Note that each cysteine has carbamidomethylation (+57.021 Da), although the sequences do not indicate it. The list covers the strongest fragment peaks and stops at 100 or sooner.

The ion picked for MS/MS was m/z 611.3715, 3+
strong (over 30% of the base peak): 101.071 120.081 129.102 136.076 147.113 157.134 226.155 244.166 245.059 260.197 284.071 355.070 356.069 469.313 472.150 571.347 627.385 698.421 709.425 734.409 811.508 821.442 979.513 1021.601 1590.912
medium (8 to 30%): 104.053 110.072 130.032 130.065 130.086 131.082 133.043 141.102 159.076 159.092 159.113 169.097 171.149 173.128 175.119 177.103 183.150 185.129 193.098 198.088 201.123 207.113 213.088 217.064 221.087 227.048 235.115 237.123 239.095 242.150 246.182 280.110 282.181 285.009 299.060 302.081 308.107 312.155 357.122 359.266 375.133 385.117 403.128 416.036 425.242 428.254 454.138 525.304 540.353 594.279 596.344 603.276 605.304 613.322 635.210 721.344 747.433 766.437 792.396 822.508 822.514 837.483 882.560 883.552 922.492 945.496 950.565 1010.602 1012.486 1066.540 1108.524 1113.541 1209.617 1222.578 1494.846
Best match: AIKDPALLQALASAPKPK (99%)
Molecular formula: C84H146N22O23
Monoisotopic mass: 1831.0931 Da
Precursor mass error: -0.2 ppm
Share of listed intensity explained: 29%
Bond coverage: 14 of 17
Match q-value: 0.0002
Assigned peaks:
101.07	imm. Q
129.10	y1-H2O
130.09	y1-NH3
147.11	y1
157.13	a2
185.13	b2
226.16	y2-H2O
244.17	y2
282.18	internal PAL
428.25	b4
469.31	y4
525.30	b5
540.35	y5
596.34	b6
627.39	y6
698.42	y7
709.43	b7
811.51	y8
822.51	b8
950.57	b9
1010.60	y10
1021.60	b10

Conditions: Peptides were produced with trypsin as the protease. These are deconvoluted peaks, so an ion of higher charge, the precursor included, can appear at its 1+ m/z.